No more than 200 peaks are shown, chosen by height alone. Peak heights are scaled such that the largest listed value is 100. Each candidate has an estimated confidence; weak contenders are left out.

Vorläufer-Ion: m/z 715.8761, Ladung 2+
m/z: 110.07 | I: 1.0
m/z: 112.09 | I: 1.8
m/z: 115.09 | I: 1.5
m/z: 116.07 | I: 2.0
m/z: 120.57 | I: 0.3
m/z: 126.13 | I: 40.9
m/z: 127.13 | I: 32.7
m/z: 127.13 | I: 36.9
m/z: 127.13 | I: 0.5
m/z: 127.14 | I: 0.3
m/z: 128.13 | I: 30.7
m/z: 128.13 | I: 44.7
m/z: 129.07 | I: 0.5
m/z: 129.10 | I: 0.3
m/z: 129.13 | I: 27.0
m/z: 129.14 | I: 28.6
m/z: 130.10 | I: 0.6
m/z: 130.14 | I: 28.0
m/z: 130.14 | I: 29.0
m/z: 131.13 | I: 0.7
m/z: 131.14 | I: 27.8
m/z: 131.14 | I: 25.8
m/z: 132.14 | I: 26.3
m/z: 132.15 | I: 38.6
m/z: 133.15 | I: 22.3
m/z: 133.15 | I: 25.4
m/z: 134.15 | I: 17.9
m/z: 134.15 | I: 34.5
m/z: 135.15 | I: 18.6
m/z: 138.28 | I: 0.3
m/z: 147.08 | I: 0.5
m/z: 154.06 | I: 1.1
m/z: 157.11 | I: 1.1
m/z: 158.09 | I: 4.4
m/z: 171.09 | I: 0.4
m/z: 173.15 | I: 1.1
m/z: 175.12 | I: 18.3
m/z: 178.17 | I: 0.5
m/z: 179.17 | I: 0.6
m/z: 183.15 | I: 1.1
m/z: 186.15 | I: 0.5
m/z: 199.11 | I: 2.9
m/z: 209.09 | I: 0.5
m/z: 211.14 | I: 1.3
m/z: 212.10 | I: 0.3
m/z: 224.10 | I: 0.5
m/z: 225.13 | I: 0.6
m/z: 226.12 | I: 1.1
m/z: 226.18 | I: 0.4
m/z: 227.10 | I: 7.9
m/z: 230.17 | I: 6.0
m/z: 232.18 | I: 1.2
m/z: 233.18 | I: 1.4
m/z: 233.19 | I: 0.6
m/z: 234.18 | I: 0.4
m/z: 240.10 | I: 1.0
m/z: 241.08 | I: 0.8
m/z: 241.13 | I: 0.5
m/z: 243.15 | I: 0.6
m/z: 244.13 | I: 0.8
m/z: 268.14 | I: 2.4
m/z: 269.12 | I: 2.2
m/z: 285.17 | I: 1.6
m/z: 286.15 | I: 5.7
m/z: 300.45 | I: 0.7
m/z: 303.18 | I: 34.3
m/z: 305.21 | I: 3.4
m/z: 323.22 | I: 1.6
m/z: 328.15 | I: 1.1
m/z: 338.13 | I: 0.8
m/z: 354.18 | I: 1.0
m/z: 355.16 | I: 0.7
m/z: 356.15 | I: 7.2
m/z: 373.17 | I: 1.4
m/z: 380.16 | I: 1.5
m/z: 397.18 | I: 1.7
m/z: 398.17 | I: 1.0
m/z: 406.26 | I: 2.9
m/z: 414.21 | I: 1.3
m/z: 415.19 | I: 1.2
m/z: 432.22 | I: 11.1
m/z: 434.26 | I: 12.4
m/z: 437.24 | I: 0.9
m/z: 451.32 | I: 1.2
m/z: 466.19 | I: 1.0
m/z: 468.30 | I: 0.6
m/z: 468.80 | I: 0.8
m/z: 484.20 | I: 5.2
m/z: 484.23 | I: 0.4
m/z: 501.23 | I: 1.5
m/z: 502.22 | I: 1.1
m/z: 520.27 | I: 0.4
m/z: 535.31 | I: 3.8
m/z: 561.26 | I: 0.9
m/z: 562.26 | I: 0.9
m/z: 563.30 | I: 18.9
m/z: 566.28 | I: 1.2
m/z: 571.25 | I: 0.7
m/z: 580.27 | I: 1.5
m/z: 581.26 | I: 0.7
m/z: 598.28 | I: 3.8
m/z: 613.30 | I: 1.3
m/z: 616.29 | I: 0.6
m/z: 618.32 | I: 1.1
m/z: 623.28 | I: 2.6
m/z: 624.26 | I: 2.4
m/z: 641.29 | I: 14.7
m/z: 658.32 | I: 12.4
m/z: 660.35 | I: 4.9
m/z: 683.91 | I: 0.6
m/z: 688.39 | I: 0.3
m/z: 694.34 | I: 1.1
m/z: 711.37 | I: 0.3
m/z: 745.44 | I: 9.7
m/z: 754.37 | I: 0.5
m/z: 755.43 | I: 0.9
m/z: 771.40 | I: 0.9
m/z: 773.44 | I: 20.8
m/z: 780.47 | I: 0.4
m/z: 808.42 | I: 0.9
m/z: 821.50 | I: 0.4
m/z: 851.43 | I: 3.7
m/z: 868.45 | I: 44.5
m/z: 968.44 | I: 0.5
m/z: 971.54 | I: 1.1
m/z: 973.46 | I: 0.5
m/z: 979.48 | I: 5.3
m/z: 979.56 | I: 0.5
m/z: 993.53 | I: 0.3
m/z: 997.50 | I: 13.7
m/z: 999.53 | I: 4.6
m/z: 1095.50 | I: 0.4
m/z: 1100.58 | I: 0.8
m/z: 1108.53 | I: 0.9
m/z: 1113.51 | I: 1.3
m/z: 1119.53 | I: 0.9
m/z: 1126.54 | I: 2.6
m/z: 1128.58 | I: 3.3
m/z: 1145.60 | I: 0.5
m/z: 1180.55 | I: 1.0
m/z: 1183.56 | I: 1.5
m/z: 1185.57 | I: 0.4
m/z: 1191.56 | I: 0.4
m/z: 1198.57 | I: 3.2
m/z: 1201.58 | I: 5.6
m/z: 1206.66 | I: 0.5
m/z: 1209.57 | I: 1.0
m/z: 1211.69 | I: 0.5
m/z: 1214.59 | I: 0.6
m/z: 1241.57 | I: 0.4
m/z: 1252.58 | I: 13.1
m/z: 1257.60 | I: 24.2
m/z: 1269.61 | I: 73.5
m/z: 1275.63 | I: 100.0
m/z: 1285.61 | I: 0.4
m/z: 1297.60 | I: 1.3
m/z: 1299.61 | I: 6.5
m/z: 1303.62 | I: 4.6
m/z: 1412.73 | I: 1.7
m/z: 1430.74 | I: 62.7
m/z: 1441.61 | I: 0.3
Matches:
* [TMTpro]-EEPLPEEQR (confidence 0.99)
Molecular formula: C55[13C]7H100N14[15N]2O22
Error: +0.2 ppm
Bond coverage: 8 of 8
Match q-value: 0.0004
From protein: Band 4.1-like protein 2 (EPB41L2, O43491)
Location: 115-123
Organism: Homo sapiens
Order not fixed by the main ion series: none
Peak annotations: imm. R-NH3 112.09, reporter ion 126.13, reporter ion 127.13, reporter ion 127.13, reporter ion 127.13, reporter ion 128.13, reporter ion 128.13, reporter ion 129.13, reporter ion 129.14, reporter ion 130.14, reporter ion 130.14, reporter ion 131.13, reporter ion 131.14, reporter ion 131.14, reporter ion 132.14, reporter ion 132.15, reporter ion 133.15, reporter ion 133.15, reporter ion 134.15, reporter ion 134.15, reporter ion 135.15, y1-H2O 157.11, y1-NH3 158.09, y1 175.12, y2-H2O 285.17, y2-NH3 286.15, y2 303.18, intact tag 305.21, internal-PEE-H2O 338.13, internal-PEE 356.15, a1 406.26, y3-H2O 414.21, y3-NH3 415.19, y3 432.22, b1 434.26, internal-EPLP 437.24, internal-PEEQ 484.20, a2 535.31, y4 561.26, b2 563.30, internal-PLPEE 566.28, y5-NH3 641.29, y5 658.32, b3 660.35, internal-PLPEEQ 694.34, a4 745.44, y6-NH3 754.37, b4-H2O 755.43, y6 771.40, b4 773.44, y7-NH3 851.43, y7 868.45, a6 971.54, y8-H2O 979.48, y8 997.50, b6 999.53, a7 1100.58, b7 1128.58, precursor 1430.74

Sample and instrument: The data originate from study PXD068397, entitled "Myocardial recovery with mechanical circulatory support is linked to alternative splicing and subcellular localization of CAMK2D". The sample was obtained from Homo sapiens. Proteolysis: trypsin. Instrument for these spectra: Q Exactive HF-X. Multiply charged fragments may be listed at their singly charged m/z, since the data were charge-deconvoluted.